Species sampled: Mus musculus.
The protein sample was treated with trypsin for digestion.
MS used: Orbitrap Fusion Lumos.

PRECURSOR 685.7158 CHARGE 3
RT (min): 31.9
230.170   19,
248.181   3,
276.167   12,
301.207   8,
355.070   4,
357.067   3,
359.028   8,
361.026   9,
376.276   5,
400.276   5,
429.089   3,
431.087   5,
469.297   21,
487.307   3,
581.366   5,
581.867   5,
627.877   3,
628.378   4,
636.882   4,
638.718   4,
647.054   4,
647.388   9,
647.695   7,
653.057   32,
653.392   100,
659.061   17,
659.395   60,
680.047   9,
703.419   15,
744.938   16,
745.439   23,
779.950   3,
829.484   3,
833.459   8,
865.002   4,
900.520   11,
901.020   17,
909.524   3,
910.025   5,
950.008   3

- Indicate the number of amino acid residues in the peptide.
  It contains 12 residues.

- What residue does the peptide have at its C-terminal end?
  Lysine (K).

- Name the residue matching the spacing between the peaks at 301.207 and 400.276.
  A residue mass of 99.068, that of valine (V), matches the observed gap of 99.069.

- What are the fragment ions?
  376.276 y1 | 703.419 y4 | 581.366 y6^2 | 744.938 y9^2 | 301.207 b1 | 400.276 b2 | 487.307 y2-H2O | 636.882 y7-H2O^2 | 469.297 b3-H3PO4 | 627.877 b8-H3PO4^2 | 653.057 precursor-H3PO4^3 | 680.047 precursor-NH3^3 | 230.170 intact tag | 581.867 y6^2 M+1 | 628.378 b8-H3PO4^2 M+1 | 745.439 y9^2 M+1

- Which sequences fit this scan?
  {"(tmt)-AVS(ph)PTETK(tmt)PTEK(tmt)": "98%"}

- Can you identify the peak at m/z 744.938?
  For m/z 744.938, the assignment is y9^2: the last 9 residues (PTETKPTEK), charge 2+.

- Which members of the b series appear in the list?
  b1 and b2.